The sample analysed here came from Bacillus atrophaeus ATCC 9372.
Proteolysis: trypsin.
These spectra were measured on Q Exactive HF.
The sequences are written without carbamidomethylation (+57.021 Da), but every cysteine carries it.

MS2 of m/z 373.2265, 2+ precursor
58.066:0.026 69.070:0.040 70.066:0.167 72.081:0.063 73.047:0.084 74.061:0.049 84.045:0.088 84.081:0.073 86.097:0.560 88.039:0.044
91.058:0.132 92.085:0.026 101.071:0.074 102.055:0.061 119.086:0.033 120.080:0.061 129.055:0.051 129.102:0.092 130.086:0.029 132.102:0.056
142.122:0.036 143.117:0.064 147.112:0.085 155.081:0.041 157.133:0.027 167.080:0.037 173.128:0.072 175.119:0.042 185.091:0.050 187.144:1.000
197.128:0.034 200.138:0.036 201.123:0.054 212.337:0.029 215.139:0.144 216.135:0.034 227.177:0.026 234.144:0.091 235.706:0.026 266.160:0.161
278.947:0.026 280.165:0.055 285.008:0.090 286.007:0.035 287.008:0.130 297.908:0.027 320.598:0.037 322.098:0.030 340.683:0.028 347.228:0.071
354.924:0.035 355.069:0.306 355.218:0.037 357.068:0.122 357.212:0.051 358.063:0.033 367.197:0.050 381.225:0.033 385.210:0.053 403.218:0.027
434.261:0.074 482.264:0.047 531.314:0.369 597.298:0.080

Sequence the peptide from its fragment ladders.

The precursor m/z of 373.2265 at charge 2+ translates to a neutral mass of 744.438 Da.

y series, C-terminal residue first, counted from water plus a proton (19.018):
y1 147.112: +128.094 = K
y2 234.144: +87.032 = S
y3 347.228: +113.084 = L/I
y4 434.261: +87.033 = S
y5 531.314: +97.053 = P
Intact peptide (MH+) less the final y ion: 214.13 = a gap consistent with L/I + T

Putting the steps together: [gap 214.13]PSLSK. This is not a full sequence. Any L could be I.

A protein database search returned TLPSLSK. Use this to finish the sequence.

214.13: TL, 214.132 by calculation
Total: 744.438 Da calculated, 744.438 Da from the precursor.

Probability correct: 99%
Peak assignments:
imm P	70.066
a1	74.061
imm K-NH3	84.081
imm L/I	86.097
y1-H2O	129.102
y1-NH3	130.086
y1	147.112
PS-H2O internal	167.080
SL-CO internal	173.128
PS internal	185.091
a2	187.144
b2-H2O	197.128
SL internal	201.123
b2	215.139
y2-H2O	216.135
y2	234.144
y5++	266.160
y3	347.228
PSLS internal	385.210
y4	434.261
y5	531.314